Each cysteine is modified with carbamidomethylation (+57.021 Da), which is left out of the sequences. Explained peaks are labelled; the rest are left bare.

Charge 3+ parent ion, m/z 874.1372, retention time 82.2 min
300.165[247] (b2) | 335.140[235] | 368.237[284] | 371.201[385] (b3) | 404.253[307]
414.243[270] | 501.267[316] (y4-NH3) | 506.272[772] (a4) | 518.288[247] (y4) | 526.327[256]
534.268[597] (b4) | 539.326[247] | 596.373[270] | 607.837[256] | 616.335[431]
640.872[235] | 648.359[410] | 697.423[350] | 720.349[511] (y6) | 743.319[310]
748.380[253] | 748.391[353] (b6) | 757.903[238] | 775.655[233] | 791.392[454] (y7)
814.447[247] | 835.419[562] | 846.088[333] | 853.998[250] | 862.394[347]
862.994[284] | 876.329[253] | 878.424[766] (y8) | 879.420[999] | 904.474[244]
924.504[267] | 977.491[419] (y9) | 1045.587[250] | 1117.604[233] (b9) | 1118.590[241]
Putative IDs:
- LWAYLTIQQLLAQTVSASDAEK[Carbamyl]K (less likely)
- LWAYLTIQQLLAQTVSASDAEKK[Carbamyl] (less likely)
Precursor neutral mass: 2619.390 Da

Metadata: Protease: trypsin. The spectra were recorded on maXis.